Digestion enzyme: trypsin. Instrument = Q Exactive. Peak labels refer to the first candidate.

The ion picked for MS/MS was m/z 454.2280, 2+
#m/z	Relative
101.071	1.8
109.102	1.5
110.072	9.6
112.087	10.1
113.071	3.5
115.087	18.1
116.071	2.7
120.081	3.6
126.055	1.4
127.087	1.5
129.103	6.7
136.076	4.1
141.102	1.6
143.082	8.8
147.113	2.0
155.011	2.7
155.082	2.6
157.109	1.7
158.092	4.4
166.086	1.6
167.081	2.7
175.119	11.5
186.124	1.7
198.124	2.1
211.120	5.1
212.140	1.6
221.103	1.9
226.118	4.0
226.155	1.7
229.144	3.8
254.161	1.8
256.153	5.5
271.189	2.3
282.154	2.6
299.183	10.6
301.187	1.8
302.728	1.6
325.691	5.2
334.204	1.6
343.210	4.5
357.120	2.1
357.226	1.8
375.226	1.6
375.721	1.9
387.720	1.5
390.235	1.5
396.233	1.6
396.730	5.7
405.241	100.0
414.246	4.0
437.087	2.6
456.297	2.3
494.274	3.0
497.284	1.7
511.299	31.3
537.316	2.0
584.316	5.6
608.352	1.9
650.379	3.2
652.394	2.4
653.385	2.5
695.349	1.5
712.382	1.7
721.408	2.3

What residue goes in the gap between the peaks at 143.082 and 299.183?
The spacing comes out at 156.101. That corresponds to arginine (R), residue mass 156.101.

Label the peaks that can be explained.
175.119: y1
143.082: b2
299.183: b3
396.233: b4
157.109: y1-H2O
158.092: y1-NH3
357.226: y3-H3PO4
414.246: y4-H3PO4
511.299: y5-H3PO4
256.153: y5-H3PO4++
334.204: y6-H3PO4++
282.154: b3-NH3
115.087: a2
271.189: a3
405.241: precursor-H3PO4++
127.087: int. PG-CO
155.082: int. PG
254.161: int. RP
112.087: imm(R-NH3)

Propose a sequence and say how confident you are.
1. AARPGLS[+79.9663]R (firm, 99%)

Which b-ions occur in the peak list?
b2, b3 and b4.

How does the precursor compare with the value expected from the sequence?
Error in ppm: -2.4 (calculated m/z 454.2291).

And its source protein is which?
Phosphatidylserine decarboxylase proenzyme 2 (PSD2, Q1K8E2), residues 364 to 371.

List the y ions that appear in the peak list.
y1.